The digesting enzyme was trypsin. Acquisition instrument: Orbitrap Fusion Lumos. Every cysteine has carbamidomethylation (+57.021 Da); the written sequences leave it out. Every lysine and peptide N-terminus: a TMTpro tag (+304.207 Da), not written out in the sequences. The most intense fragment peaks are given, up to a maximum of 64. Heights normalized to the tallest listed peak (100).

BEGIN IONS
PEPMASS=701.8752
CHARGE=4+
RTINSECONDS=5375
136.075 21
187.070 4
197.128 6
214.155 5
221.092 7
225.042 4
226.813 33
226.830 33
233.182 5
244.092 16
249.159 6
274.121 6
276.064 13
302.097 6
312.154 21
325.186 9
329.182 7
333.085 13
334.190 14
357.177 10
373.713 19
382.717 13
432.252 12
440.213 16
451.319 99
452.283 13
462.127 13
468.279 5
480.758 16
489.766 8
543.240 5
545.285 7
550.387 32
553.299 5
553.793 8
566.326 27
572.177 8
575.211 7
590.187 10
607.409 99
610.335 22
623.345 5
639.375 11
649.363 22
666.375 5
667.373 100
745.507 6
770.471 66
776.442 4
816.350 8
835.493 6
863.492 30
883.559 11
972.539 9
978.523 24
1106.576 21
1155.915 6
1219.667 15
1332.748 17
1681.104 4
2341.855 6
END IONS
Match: FNTPVDQLLCDGEQIYGVK
Match confidence: 99%
PTMs: only the fixed ones
Precursor mass error: +0.2 ppm
Bond coverage: 13 of 18
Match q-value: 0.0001
Peak labels: imm. Y 136.08; internal GE 187.07; internal PV 197.13; internal YG 221.09; internal DQ 244.09; internal LC 274.12; internal CD 276.06; internal DGE 302.10; internal PVD 312.15; internal CDG 333.09; internal DQL 357.18; internal PVDQ 440.21; y1 451.32; b1 452.28; internal CDGE 462.13; y2 550.39; internal PVDQL 553.30; b2 566.33; y3 607.41; a3 639.38; b3-18 649.36; b3 667.37; y4 770.47; a5 835.49; b5 863.49; y5 883.56; b6 978.52; b7 1106.58; b8 1219.67; b9 1332.75